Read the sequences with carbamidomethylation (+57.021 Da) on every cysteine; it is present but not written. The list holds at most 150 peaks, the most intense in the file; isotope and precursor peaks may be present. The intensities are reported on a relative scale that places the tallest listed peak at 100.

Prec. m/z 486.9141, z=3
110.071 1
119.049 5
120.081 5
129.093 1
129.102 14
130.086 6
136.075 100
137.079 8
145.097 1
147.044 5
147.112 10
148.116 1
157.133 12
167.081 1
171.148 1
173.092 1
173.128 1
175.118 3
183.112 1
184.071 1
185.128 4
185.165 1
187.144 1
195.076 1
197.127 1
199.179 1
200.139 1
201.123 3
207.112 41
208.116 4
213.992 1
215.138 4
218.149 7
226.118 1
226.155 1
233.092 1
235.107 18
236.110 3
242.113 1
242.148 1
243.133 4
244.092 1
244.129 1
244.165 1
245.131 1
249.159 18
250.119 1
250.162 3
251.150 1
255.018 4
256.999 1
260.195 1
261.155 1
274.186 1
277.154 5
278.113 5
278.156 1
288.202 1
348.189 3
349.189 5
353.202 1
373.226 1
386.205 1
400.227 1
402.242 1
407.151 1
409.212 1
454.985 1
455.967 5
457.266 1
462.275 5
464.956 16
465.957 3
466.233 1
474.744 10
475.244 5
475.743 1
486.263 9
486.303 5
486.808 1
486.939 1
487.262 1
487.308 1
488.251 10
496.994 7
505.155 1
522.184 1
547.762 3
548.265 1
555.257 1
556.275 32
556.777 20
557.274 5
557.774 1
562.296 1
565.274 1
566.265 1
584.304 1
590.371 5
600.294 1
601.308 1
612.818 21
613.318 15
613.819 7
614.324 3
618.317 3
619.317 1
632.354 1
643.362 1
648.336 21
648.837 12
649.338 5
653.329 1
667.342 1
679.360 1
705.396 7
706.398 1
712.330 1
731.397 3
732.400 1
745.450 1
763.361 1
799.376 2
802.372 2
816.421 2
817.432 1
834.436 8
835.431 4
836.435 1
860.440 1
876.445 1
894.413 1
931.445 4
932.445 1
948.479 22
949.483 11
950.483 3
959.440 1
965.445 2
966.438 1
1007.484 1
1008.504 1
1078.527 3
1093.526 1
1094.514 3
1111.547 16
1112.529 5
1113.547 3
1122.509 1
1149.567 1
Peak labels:
ion	m/z
y1-H2O	129.102
y1-NH3	130.086
Y immonium	136.075
Y immonium iso1	137.079
y1	147.112
y1 iso1	148.116
internal AI-CO	157.133
internal AI	185.128
y2-H2O	200.139
y2-NH3	201.123
a2	207.112
a2 iso1	208.116
y2	218.149
b2	235.107
b2 iso1	236.110
internal NE	244.092
internal DK	244.129
internal LM	245.131
internal IY-CO	249.159
internal YN-CO	250.119
internal IY-CO iso1	250.162
internal IY	277.154
internal YN	278.113
internal IY iso1	278.156
b3	348.189
y3	349.189
y6^2	353.202
internal KLM	373.226
y7-NH3^2	409.212
y4	462.275
y8-NH3^2	466.233
y8^2	474.744
y8^2 iso1	475.244
y8^2 iso2	475.743
internal DKLM	488.251
internal YNED	522.184
y9-NH3^2	547.762
y9-NH3^2 iso1	548.265
y9^2	556.275
y9^2 iso1	556.777
y9^2 iso2	557.274
y9^2 iso3	557.774
y5	590.371
y10^2	612.818
y10^2 iso1	613.318
y10^2 iso2	613.819
y10^2 iso3	614.324
y11^2	648.336
y11^2 iso1	648.837
y11^2 iso2	649.338
y6	705.396
y6 iso1	706.398
y7-H2O	816.421
y7-H2O iso1	817.432
y7	834.436
y8-NH3	931.445
y8-NH3 iso1	932.445
y8	948.479
y8 iso1	949.483
y8 iso2	950.483
b9-NH3	1093.526
y9-NH3	1094.514
y9	1111.547
Call: YAIYNEDKLMAK
Est. probability: 99%
Elemental formula: C66H103N15O20S
Calculated mass: 1457.7225 Da
Mass error: -1.4 ppm
Backbone bonds with an ion: 11 of 11
Neutral mass: 1457.720 Da
Order not shown by the fragments: none

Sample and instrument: The biological material was derived from Homo sapiens. Peptide fragmentation: HCD.